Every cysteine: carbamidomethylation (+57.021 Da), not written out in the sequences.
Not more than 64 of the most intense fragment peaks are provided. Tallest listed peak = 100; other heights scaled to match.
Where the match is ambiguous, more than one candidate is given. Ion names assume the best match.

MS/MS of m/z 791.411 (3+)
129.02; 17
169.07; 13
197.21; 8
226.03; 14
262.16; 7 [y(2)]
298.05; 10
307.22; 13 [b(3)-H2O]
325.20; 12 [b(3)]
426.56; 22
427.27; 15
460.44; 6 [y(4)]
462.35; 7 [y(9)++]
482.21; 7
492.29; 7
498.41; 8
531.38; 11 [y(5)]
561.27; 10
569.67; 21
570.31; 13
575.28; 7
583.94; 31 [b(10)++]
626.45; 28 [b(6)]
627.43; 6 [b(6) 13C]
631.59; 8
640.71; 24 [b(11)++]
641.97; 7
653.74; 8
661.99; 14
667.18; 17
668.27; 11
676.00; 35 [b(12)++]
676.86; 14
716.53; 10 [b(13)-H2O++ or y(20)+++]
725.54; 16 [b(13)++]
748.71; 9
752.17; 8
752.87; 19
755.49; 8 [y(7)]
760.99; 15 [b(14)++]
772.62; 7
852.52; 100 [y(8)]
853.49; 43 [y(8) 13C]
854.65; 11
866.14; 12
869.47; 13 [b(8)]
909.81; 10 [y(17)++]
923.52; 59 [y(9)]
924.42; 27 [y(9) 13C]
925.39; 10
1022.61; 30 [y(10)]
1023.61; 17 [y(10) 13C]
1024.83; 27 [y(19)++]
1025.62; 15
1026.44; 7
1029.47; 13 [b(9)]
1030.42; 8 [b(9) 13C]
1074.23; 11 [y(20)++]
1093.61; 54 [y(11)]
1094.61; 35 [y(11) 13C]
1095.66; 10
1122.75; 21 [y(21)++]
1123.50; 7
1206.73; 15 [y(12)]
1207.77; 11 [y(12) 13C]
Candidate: KPVTEAQN(deam)CHLAVAPSHAVVSR (confidence 90%) or KPVTEAQ(deam)NCHLAVAPSHAVVSR (confidence 10%)
Same sequence; the site is what is uncertain.
PTMs: deamidation on N8
Residues whose order the peaks leave open: T4-E5, Q7-N8, S16-H17, S21-R22

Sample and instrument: Sample origin: Sus scrofa domesticus. The sample: strain: Yorkshire; material: seminal plasma extracellular vesicles; extract: ultracentrifugation-isolated vesicles, urea lysis, FASP trypsin digest. Digestion of the proteins employed trypsin. Peptides were fragmented with HCD and the spectra were recorded on Orbitrap Fusion. The fragment scans are low resolution (about ±0.5 m/z).